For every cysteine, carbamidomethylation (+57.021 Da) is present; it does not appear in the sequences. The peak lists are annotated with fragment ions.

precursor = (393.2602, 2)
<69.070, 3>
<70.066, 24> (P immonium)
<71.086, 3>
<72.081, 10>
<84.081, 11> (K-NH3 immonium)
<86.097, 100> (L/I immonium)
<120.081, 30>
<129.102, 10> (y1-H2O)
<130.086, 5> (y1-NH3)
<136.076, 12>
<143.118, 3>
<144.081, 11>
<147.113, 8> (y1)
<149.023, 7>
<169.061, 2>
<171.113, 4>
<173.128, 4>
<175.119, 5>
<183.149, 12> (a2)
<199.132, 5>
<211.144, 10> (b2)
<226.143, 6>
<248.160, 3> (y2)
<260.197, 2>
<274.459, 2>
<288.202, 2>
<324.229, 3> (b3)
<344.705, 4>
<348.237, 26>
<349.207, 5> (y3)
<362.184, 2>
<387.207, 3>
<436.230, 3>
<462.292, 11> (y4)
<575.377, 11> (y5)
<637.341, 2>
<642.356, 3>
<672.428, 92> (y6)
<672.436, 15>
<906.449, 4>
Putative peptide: IPLLTTK [99%]
PTMs: none
Error: +0.0 ppm
Observed mass: 784.506 Da
Order taken from the database: none

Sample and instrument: Sample species: Arabidopsis thaliana. Conditions of this sample: strain: Col-0; material: root; treatment: biotin 150 µM, 1 h; extract: streptavidin pull-down of biotinylated proteins. Digestion of the proteins employed trypsin. MS used: Q Exactive HF. Charge deconvolution was applied to those fragments whose charge was readable.